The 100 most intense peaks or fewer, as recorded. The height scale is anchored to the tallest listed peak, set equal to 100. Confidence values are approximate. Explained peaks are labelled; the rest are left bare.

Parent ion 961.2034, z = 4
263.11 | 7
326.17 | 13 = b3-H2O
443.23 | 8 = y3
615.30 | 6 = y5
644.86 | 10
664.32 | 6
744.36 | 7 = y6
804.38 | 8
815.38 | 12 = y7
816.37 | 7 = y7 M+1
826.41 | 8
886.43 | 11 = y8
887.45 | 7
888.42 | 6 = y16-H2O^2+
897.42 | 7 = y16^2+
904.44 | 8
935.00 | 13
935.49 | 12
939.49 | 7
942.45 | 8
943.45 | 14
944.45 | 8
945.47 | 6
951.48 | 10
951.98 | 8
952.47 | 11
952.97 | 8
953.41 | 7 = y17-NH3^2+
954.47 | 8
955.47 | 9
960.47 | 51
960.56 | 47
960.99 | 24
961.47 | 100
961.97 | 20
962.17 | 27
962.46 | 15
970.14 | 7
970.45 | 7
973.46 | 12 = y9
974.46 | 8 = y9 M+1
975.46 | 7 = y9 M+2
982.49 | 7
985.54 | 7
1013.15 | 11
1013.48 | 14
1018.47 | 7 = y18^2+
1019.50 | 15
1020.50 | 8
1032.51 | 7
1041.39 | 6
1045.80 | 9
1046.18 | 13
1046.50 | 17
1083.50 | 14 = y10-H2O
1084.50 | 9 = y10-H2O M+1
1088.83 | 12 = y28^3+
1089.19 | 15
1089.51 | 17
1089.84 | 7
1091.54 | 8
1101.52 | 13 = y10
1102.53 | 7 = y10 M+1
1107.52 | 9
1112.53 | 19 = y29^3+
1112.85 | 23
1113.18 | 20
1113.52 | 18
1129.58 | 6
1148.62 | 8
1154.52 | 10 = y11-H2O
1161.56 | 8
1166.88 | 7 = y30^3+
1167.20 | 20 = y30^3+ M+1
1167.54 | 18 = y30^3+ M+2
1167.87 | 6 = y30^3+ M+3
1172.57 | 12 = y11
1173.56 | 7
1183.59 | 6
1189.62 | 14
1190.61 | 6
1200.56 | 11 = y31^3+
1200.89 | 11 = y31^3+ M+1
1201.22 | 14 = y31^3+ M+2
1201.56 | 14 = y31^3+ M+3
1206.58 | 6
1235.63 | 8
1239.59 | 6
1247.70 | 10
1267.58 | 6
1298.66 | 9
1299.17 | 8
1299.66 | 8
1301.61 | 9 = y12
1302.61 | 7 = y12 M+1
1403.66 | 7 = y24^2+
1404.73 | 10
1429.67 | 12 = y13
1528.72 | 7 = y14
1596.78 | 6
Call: ELTYAEVETDEQLRELEHQVQEAQSAAETAHMR
Certainty: 0.99
Modifications: none
Calculated monoisotopic mass: 3840.7861 Da
Intensity explained: 30%
Cleavages seen: 18 of 32

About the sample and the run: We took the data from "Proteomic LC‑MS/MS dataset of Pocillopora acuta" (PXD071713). Organism: Pocillopora acuta. Experimental condition: material: whole larvae (pool of 10); time: planula larva. Enzyme used for proteolysis: trypsin. Peptides were fragmented with HCD and the spectra were recorded on Q Exactive HF.